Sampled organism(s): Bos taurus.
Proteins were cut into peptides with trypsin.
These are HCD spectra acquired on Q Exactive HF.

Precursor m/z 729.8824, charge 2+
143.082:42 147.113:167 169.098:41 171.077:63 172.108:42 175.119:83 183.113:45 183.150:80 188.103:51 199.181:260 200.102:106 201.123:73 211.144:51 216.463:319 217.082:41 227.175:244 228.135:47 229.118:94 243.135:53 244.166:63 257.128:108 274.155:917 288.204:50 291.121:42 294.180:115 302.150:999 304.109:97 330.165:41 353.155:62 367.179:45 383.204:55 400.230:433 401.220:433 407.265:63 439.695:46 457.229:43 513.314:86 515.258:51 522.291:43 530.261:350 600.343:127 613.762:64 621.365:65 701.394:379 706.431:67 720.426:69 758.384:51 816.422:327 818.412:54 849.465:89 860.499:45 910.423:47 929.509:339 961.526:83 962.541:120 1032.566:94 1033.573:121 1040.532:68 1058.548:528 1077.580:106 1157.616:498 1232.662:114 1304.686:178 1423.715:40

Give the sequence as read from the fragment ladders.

In neutral form, the 2+ precursor at m/z 729.8824 has a mass of 1457.750 Da.

Here is the y series, read from the C-terminus and starting from water plus a proton (19.018):
y1 175.119: +156.101 = R
y ion 400.230: +225.111 = possibly P + Q
y ion 513.314: +113.084 = L/I
y ion 600.343: +87.029 = S
y ion 701.394: +101.051 = T
y ion 816.422: +115.028 = D
y ion 929.509: +113.087 = L/I
y ion 1058.548: +129.039 = E
y ion 1157.616: +99.068 = V
y ion 1304.686: +147.070 = F
Interval from the last y ion to the full peptide (MH+): 154.07 = P with the terminal +57.02

b ions in order from the N-terminus, measured from a proton (1.007):
b ion 302.150: +301.143 = an unresolved gap
b ion 401.220: +99.070 = V
b ion 530.261: +129.041 = E

From these steps alone: [+57.0215]-PFVELDTSL<gap 225.111>R. Each L may be isoleucine.

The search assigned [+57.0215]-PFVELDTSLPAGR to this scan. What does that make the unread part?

225.111: PAG, 225.111 by calculation
Peptide mass: 1457.751 Da (calculated).

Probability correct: 85%
Assigned peaks: 302.150 is b2, 274.155 is a2, 1058.548 is y10, 1157.616 is y11, 401.220 is b3, 400.230 is y4, 701.394 is y7, 530.261 is b4, 929.509 is y9, 816.422 is y8, 1304.686 is y12, 600.343 is y6, 229.118 is internal-VE, 513.314 is y5, 175.119 is y1, 183.150 is internal-LP-CO, 201.123 is internal-SL, 1040.532 is y10-H2O, 383.204 is b3-H2O, 243.135 is internal-EL, 211.144 is internal-LP, 183.113 is internal-SL-H2O, 457.229 is internal-VELD, 330.165 is internal-LDT, 169.098 is internal-PA, 217.082 is internal-DT